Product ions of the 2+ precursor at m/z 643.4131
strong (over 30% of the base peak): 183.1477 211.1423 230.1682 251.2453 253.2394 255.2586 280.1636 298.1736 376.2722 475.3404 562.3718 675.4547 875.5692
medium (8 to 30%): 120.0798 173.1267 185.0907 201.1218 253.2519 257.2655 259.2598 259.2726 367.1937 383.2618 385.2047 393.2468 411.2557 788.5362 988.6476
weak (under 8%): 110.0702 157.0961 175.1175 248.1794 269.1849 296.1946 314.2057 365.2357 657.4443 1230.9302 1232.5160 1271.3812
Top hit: LSPLSILSVK(+229.16) (99%)
PTMs: a TMT 6/10/11-plex tag on K10
Formula: C57[13C]4H109N12[15N]O16
Mass error: -8.0 ppm
Matched intensity: 69%
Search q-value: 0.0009
Protein match: Obscurin-RhoGEF (MGAL_10B050380, A0A8B6D3Z8)
Residues: 2229-2238
Observed mass: 1284.812 Da
Stretches of unproven order: L1-S2
Identified fragments: 376.2722 -> y1 +K(+229.16); 475.3404 -> y2 +V; 562.3718 -> y3 +S; 675.4547 -> y4 +L; 788.5362 -> y5 +I; 875.5692 -> y6 +S; 988.6476 -> y7 +L; 201.1218 -> b2 +LS; 298.1736 -> b3 +P; 411.2557 -> b4 +L; 657.4443 -> y4-H2O; 280.1636 -> b3-H2O; 393.2468 -> b4-H2O; 173.1267 -> a2; 383.2618 -> a4; 157.0961 -> internal SP-CO; 183.1477 -> internal PL-CO; 185.0907 -> internal SP; 211.1423 -> internal PL; 296.1946 -> internal LSI-H2O; 314.2057 -> internal LSI; 385.2047 -> internal SPLS; 230.1682 -> intact tag

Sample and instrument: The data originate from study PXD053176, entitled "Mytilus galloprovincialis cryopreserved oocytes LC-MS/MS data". The sample was obtained from Mytilus galloprovincialis. Sample conditions: material: oocytes; multiplexed conditions: seawater control, DMSO 1.5 M, ethylene glycol 1.5 M, each cryoprotectant with flash freezing or monitored slow freezing; fraction: 7. Proteolytic enzyme: trypsin. Source instrument: LTQ Orbitrap Elite.